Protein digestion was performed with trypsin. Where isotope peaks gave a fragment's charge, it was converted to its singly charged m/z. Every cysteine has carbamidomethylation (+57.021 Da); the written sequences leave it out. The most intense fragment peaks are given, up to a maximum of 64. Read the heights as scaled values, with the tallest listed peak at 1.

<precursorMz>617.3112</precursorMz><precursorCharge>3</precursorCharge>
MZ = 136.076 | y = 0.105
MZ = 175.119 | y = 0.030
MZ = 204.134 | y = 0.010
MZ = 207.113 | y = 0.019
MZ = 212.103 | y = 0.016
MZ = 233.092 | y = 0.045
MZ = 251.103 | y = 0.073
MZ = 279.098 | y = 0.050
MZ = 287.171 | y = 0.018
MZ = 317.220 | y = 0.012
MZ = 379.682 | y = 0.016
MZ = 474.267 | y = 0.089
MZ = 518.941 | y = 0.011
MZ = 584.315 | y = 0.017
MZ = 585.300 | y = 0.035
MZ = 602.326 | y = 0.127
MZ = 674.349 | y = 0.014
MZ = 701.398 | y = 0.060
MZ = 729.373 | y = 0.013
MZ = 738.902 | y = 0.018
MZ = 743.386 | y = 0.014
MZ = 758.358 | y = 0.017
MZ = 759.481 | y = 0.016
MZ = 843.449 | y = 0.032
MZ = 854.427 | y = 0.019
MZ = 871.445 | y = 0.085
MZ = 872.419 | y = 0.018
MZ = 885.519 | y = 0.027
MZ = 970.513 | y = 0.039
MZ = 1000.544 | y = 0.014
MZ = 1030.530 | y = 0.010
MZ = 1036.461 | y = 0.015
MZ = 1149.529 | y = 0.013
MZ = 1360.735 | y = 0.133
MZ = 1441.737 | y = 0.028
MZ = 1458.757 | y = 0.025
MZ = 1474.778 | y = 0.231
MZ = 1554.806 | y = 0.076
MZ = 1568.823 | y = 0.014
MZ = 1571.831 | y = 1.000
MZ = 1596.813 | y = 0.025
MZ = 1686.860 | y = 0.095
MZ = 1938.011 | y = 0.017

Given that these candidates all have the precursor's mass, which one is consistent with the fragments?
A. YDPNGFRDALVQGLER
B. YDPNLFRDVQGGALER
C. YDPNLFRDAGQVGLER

Option: A; peptide: YDPNGFRDALVQGLER. Matching b and y ions: 12 for A, 7 for B and 10 for C.

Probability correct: 0.99
Peak identities: Y immonium = 136.076, y1 = 175.119, internal-PN = 212.103, a2 = 251.103, b2 = 279.098, y4 = 474.267, y5-H2O = 584.315, y5-NH3 = 585.300, y5 = 602.326, y6 = 701.398, y13-NH3++ = 729.373, y8 = 885.519, y9 = 1000.544, b10 = 1149.529, y12 = 1360.735, y13 = 1474.778, y14-NH3 = 1554.806, y14 = 1571.831, y15 = 1686.860